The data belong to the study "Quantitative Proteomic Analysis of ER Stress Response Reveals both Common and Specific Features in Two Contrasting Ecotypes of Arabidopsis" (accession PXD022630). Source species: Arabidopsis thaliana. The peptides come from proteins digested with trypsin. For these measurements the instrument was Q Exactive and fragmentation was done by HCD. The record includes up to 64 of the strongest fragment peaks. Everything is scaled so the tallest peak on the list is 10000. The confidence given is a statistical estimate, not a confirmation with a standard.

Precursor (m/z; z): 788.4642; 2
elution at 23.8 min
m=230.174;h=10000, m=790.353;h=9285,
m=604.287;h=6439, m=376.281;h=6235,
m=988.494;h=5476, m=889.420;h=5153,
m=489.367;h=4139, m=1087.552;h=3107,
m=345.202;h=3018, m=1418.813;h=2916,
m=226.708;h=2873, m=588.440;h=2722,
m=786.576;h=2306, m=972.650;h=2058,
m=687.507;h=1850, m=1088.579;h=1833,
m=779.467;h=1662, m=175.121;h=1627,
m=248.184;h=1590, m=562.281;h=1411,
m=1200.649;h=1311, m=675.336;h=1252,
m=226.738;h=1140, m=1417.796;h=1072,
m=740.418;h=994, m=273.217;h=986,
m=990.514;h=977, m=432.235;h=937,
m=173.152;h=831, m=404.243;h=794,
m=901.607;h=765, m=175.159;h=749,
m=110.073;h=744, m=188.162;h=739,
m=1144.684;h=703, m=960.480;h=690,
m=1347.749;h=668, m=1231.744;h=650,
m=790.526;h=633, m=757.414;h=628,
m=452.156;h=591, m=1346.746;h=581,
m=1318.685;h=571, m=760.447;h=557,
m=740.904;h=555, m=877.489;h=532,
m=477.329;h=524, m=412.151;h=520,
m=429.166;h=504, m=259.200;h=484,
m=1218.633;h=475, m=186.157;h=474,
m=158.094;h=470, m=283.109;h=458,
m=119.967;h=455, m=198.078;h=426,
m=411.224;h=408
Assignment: (+229.16)-DSGDADVVVLK(+229.16)
Estimated probability: 99%
Modifications: a TMT 6/10/11-plex tag on the N-terminus and a TMT 6/10/11-plex tag on K11 | Formula: C63[13C]8H120N14[15N]2O23 | Calculated mass: 1574.8921 Da | Precursor mass error: +13.8 ppm | Bond coverage: 9 of 10 | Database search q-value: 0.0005 | Measured neutral mass: 1574.914 Da | Peptide ends: one end was not made by the enzyme | Residues the ladder does not order: G3-D4
Fragment assignments: tag ion at 230.174 | b1+ at 345.202 | y1+ at 376.281 | a2+ at 404.243 | b2+ at 432.235 | y2+ at 489.367 | y3+ at 588.440 | b4+ at 604.287 | y4+ at 687.507 | prec-H2O++ at 779.467 | y5+ at 786.576 | b6+ at 790.353 | b7+ at 889.420 | y6+ at 901.607 | y7+ at 972.650 | b8+ at 988.494 | y9+ at 1144.684 | b10+ at 1200.649